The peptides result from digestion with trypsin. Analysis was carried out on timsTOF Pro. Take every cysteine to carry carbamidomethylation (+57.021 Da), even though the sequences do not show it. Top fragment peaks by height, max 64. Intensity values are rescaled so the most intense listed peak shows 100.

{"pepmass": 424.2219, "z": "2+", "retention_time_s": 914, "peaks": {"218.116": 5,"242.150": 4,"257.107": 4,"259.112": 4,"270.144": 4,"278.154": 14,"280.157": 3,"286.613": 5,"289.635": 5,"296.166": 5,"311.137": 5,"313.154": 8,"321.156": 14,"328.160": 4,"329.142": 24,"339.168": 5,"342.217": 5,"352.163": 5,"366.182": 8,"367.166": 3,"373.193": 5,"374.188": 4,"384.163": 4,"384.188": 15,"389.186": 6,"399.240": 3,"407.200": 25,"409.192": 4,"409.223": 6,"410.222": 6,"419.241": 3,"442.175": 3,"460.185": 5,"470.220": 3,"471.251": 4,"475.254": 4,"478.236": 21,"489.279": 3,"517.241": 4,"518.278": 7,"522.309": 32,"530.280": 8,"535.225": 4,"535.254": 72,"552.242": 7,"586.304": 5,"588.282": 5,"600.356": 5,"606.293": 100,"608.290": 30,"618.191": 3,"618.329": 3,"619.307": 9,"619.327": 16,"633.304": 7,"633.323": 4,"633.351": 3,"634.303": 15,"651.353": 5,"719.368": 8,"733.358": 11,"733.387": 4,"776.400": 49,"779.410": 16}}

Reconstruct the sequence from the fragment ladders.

Precursor at m/z 424.2219 and 2+, hence neutral mass 846.429 Da.

y series read C-terminus first; origin at water plus a proton (19.018):
y2 278.154: +259.136 = maybe K + M; order not shown
y3 407.200: +129.046 = E
y4 478.236: +71.036 = A
y5 535.254: +57.018 = G
y6 606.293: +71.039 = A
y7 719.368: +113.075 = L/I
y8 776.400: +57.032 = G
Taking the last y ion from MH+ leaves 71.04 = A

These singly charged ions give only part of the sequence: AGLAGAE<259.136>. L = Leu or Ile.

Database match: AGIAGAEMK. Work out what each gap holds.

The gap of 259.136 is MK, calculated 259.135.
The peptide's calculated mass is 846.427 Da.

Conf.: firm, 99%
What each peak is:
- 242.150: b3
- 278.154: y2
- 389.186: y3-H2O
- 407.200: y3
- 478.236: y4
- 517.241: y5-H2O
- 535.254: y5
- 588.282: y6-H2O
- 606.293: y6
- 719.368: y7
- 776.400: y8